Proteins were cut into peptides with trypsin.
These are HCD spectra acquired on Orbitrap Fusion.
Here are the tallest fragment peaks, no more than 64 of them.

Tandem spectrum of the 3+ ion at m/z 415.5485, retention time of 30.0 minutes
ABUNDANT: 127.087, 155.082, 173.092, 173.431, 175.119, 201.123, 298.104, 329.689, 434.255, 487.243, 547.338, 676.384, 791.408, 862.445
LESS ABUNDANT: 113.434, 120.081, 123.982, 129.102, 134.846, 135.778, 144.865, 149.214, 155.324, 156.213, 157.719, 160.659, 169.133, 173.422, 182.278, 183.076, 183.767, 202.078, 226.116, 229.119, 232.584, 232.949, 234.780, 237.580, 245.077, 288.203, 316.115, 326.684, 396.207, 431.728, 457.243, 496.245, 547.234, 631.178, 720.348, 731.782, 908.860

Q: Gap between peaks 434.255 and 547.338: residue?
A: A gap of 113.083 fits leucine or isoleucine (L/I), residue mass 113.084.

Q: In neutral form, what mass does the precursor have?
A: A neutral mass of 1243.624 Da follows from (m/z − 1.00728) × 3.

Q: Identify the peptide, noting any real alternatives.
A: GPVEADELMKR
Confidence: 99%

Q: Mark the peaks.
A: 127.087 a2 | 862.445 y7 | 175.119 y1 | 434.255 y3 | 155.082 b2 | 201.123 VE-CO internal | 791.408 y6 | 547.338 y4 | 676.384 y5 | 298.104 EAD-H2O internal | 329.689 y5-H2O^2 | 487.243 y8-H2O^2 | 229.119 VE internal | 245.077 DE internal | 396.207 y6^2 | 316.115 EAD internal | 496.245 y8^2 | 431.728 y7^2

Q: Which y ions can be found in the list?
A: y1, y3, y4, y5, y6, y7 and y8.

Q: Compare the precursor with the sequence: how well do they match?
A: The theoretical value, m/z 415.5483, yields a relative error of +0.5 ppm.

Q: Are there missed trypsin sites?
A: 1 missed, following K10.